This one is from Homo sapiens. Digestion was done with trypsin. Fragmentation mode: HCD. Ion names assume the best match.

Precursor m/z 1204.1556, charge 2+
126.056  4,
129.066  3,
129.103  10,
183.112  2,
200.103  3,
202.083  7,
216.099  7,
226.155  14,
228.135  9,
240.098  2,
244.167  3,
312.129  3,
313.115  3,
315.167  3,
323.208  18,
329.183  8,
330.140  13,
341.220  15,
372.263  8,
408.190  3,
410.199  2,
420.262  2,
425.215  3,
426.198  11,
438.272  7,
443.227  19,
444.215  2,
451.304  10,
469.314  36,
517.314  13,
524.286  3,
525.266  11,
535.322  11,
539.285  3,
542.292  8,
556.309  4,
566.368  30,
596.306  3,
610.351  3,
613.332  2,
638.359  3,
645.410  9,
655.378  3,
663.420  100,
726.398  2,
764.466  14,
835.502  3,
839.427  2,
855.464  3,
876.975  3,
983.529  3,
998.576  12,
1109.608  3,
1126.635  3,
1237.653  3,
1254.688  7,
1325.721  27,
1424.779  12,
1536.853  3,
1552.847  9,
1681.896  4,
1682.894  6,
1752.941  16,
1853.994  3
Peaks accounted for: y3 +PKK (372.26); y4 +P (469.31); y5 +P (566.37); y6 +P (663.42); y7 +T (764.47); y8 +A (835.50); y9 +Y (998.58); y10 +Q (1126.64); y11 +Q (1254.69); y12 +A (1325.72); y13 +V (1424.78); y14 +Q (1552.85); y15 +Q[+0.9840] (1681.90); y16 +A (1752.94); y16++ (876.98); b2 +IN (228.14); b3 +S (315.17); b4 +Q (443.23); b5 +L (556.31); b6 +V (655.38); b8 +AQ[+0.9840] (855.46); b9 +Q (983.53); y1-H2O (129.10); y4-H2O (451.30); y10-NH3 (1109.61); y11-NH3 (1237.65); b4-H2O (425.22); b4-NH3 (426.20); b5-NH3 (539.29); b6-NH3 (638.36); int(AQ) (200.10); int(NS) (202.08); int(SQ) (216.10); int(PK) (226.16); int(NSQ-H2O) (312.13); int(PPK) (323.21); int(SQL) (329.18); int(NSQ) (330.14); int(QLV) (341.22); int(PPPK) (420.26); int(PPPPK) (517.31); y15 iso1 (1682.89)
Hits: {"INSQLVAQ[+0.9840]QVAQQYATPPPPKK": "98%"}
PTMs: deamidation on Q8
Calculated monoisotopic mass: 2406.2907 Da
Error: +2.5 ppm
Share of listed intensity explained: 84%
Protein: RING1 and YY1-binding protein (RYBP, Q8N488)
Location: 57-78
Observed mass: 2406.297 Da
Order taken from the database: I1-N2, P20-K22